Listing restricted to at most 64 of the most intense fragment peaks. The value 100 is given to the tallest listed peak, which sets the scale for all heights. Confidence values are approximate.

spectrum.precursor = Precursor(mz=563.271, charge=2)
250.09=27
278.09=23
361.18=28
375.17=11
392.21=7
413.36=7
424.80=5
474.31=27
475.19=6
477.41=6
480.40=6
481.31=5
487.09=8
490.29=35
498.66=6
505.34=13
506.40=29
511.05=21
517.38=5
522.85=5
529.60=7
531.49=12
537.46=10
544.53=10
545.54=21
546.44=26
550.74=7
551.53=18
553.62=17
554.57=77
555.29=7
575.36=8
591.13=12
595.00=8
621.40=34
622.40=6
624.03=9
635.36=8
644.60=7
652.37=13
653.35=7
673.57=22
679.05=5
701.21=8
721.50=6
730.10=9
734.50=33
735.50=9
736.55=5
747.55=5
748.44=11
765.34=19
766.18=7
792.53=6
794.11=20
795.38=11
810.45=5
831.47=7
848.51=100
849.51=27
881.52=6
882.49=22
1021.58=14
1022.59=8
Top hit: NYNLM[+15.9949]IGER
ID confidence: 0.99
Calculated monoisotopic mass: 1124.5284 Da; Intensity explained: 56%; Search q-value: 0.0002; Residues whose order the peaks leave open: G7-R9
Fragment annotation: y3 at 361.18, y4 at 474.31, y5 at 621.40, y6 at 734.50, y7 at 848.51, y7^2 at 424.80, y8^2 at 506.40, b2 at 278.09, b3 at 392.21, b4 at 505.34, b5 at 652.37, b6 at 765.34, y7-NH3 at 831.47, b3-NH3 at 375.17, b5-NH3 at 635.36, b6-H2O at 747.55, b6-NH3 at 748.44, a2 at 250.09, a4 at 477.41, parent-H2O^2 at 554.57, y4 isotope at 475.19, y5 isotope at 622.40, b5 isotope at 653.35, y6 isotope at 735.50, b6 isotope at 766.18, y7 isotope at 849.51

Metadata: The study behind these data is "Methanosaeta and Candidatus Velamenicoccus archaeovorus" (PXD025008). Differential ultracentrifugation (10 000 S and 100 S), protein extraction, SDS-PAGE with 10 slices per lane, in-gel trypsin digestion, C18 ZipTip cleanup, Easy-nLC II nano-HPLC with LTQ Orbitrap Velos MS/MS. The sample: run type: fraction series; organism: Methanosaeta and Candidatus Velamenicoccus archaeovorus (enrichment culture); material: cells; medium: methanogenic medium with limonene as carbon source; extract: 10 000 S pellet (10kS cells); fraction: gel slice 02. The protein sample was treated with trypsin for digestion. Instrument used: LTQ Orbitrap Velos. Fragmentation used: CID. Fragments were measured at unit resolution, so match them within 0.5 m/z.